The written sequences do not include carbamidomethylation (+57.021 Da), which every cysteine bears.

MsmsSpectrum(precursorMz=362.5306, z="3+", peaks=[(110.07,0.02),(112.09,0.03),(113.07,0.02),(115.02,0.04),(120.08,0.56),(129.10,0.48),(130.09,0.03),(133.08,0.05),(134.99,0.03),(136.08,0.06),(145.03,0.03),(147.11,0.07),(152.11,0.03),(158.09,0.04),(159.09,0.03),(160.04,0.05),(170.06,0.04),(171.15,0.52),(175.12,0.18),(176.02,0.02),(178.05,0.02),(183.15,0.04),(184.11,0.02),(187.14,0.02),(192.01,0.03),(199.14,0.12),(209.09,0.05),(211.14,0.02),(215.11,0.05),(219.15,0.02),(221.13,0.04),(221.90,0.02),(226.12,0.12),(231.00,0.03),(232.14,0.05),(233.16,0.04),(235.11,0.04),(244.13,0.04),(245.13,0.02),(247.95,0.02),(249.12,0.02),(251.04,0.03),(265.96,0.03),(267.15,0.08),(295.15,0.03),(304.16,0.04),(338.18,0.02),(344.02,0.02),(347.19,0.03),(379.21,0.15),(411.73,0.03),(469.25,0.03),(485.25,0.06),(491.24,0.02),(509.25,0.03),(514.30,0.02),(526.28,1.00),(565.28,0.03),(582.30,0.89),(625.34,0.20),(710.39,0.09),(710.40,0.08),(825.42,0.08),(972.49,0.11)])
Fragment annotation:
112.09 → imm. R-NH3
120.08 → imm. F
136.08 → imm. Y
158.09 → y1-NH3
175.12 → y1
233.16 → a2
244.13 → b4-NH3^2+
338.18 → y2
347.19 → y5-NH3^2+
485.25 → y3
565.28 → y4-NH3
582.30 → y4
710.40 → y5
825.42 → y6
972.49 → y7
Assignment: LFDKPFYR
Conf.: 0.99
Alternative assignments: none found
Elemental formula: C54H76N12O12; Monoisotopic mass: 1084.5706 Da; Intensity explained: 36%; Bonds covered: 7 of 7; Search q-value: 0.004; Precursor neutral mass: 1084.570 Da; Residues the ladder does not order: none

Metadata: For digestion, trypsin was used. Fragments with a clear isotope pattern were recalculated as singly charged ions.